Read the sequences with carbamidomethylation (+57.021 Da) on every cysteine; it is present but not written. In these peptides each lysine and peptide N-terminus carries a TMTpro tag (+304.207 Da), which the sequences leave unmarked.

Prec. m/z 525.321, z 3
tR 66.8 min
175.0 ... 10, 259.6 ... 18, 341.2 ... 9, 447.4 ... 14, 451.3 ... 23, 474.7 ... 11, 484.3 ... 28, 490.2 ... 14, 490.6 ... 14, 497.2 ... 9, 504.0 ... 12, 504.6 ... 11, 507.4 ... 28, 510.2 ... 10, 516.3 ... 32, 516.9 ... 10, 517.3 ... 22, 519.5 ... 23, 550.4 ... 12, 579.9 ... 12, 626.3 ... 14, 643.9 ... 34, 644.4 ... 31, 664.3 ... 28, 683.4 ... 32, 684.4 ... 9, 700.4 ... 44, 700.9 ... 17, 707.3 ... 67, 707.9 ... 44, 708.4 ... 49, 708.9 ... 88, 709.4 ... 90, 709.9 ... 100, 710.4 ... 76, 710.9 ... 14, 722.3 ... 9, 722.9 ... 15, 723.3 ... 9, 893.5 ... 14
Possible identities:
#1 GRYPLGPLQLR, 99%
Molecular formula: C66[13C]7H121N19[15N]2O17; Calculated mass: 1572.9425 Da; Share of listed intensity explained: 26%; Observed mass: 1572.941 Da; Residues the ladder does not order: G1-R2, P4-L5, P7-L8
Peaks accounted for: y1 (175.0) | y5 (626.3) | y6 (683.4) | y8 (893.5) | y8²⁺ (447.4) | b2²⁺ (259.6) | b3²⁺ (341.2) | b6²⁺ (474.7) | b8²⁺ (579.9) | b9²⁺ (643.9) | b10²⁺ (700.4) | b3-NH3 (664.3) | a2 (490.2) | precursor-H2O³⁺ (519.5) | y6+i (684.4)

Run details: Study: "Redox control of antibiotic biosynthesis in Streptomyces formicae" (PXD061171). Sample source (organism): Streptomyces formicae. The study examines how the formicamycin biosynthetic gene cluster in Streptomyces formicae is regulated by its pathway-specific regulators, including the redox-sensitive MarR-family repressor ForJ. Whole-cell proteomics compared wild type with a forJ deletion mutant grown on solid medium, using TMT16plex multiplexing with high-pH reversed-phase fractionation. Sample details: material: whole-cell biomass; medium: SFM agar; time: 5 days growth. The protease here was trypsin. Tandem mass spectra were obtained on Orbitrap Eclipse by means of CID fragmentation. The fragment scans are low resolution (about ±0.5 m/z).